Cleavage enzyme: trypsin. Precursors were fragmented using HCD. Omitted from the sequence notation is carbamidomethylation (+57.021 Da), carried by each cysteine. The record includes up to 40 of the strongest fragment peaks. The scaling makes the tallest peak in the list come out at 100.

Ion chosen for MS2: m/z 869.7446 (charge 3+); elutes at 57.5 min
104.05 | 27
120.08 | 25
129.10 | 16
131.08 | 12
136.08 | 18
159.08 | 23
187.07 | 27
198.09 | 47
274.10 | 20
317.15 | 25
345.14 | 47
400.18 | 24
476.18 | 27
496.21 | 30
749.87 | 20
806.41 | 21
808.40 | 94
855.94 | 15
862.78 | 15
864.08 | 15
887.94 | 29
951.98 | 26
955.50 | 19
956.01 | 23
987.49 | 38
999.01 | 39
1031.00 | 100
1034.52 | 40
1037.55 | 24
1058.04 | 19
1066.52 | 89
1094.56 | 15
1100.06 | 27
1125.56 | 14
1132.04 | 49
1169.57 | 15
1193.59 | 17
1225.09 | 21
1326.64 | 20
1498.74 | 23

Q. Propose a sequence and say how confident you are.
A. ASGEMASAQYITAALRDLFDSM(ox)DK (secure)

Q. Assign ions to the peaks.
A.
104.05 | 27 Imm-M
120.08 | 25 Imm-F
129.10 | 16 y1-18
131.08 | 12 a2
136.08 | 18 Imm-Y
159.08 | 23 b2
187.07 | 27 GE internal
198.09 | 47 b3-18
274.10 | 20 SGE internal
317.15 | 25 a4
345.14 | 47 b4
400.18 | 24 ?
476.18 | 27 b5
496.21 | 30 y4
749.87 | 20 y13^2
806.41 | 21 y14^2
808.40 | 94 ?
855.94 | 15 y15-64^2
862.78 | 15 ?
864.08 | 15 precursor-17^3
887.94 | 29 y15^2
951.98 | 26 y16^2
955.50 | 19 y17-64^2
956.01 | 23 ?
987.49 | 38 y17^2
999.01 | 39 b19^2
1031.00 | 100 y18^2
1034.52 | 40 ?
1037.55 | 24 ?
1058.04 | 19 ?
1066.52 | 89 y19^2
1094.56 | 15 ?
1100.06 | 27 ?
1125.56 | 14 ?
1132.04 | 49 y20^2
1169.57 | 15 ?
1193.59 | 17 ?
1225.09 | 21 y22^2
1326.64 | 20 y11
1498.74 | 23 y13

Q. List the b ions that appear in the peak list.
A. b2, b4, b5 and b19.

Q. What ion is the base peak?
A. m/z 1031.00 is due to y18^2, that is, the last 18 residues (SAQYITAALRDLFDSMDK), charge 2+.

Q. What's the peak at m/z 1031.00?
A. The ion at m/z 1031.00 is y18^2, corresponding to the last 18 residues (SAQYITAALRDLFDSMDK), charge 2+.

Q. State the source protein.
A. Ubiquitin carboxyl-terminal hydrolase 14 (USP14, P54578), residues 142 to 165.